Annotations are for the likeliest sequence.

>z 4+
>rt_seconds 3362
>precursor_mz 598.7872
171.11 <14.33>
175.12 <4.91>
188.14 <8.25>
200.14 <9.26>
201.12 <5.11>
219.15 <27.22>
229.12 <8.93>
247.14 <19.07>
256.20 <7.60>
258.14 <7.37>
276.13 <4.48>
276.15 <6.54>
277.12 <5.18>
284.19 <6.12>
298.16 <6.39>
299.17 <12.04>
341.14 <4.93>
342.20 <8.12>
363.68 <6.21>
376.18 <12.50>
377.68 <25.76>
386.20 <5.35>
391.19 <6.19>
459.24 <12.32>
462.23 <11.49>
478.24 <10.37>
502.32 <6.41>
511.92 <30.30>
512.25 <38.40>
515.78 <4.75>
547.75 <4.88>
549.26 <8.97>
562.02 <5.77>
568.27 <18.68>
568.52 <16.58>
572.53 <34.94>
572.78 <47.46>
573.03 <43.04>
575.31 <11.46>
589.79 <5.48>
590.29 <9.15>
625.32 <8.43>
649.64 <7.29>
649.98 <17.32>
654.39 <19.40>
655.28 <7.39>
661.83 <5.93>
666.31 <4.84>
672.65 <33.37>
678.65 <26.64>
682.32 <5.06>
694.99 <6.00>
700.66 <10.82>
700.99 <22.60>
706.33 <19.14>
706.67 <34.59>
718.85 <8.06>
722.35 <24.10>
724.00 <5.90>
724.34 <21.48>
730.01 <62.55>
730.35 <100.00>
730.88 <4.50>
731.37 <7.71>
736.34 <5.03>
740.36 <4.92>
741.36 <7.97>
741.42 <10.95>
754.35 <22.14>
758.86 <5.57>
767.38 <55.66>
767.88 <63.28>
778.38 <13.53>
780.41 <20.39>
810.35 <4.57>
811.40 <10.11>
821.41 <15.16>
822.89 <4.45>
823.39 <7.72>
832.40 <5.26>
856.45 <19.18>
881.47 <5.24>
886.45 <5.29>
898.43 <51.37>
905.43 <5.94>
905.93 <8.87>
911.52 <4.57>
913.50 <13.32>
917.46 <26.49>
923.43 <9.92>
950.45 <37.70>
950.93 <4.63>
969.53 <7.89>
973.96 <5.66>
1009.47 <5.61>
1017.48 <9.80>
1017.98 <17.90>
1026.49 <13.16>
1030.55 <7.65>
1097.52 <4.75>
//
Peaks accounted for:
mz,ion
171.11,b2+
258.14,y2-H2O+
276.15,y2+
341.14,int EPN
342.20,int DLL
459.24,y7++
502.32,y4+
511.92,y12+++
512.25,y12+++ iso1
515.78,y8++
661.83,y10++
706.33,b17+++
706.67,b17+++ iso1
718.85,y11++
754.35,int PNEYIH
758.86,y12-NH3++
767.38,y12++
767.88,y12++ iso1
780.41,y6+
822.89,y13-H2O++
823.39,y13-NH3++
905.43,y14++
905.93,y14++ iso1
917.46,y7+
1030.55,y8+
Best hit: VAMSH[+57.0215]FEPNEYIHYDLLEK (confidence 0.35); alternatively [+57.0215]-VAMSHFEPNEYIHYDLLEK (confidence 0.15); alternatively VAM[+57.0215]SHFEPNEYIHYDLLEK (confidence 0.15)
The peaks do not settle the modification site.

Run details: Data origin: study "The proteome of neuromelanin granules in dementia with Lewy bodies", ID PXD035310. The sample derives from Homo sapiens. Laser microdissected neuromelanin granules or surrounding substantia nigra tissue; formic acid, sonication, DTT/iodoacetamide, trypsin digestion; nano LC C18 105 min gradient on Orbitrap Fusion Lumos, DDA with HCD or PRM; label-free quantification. The protein sample was treated with trypsin for digestion. Recorded with HCD fragmentation (instrument: Orbitrap Fusion Lumos).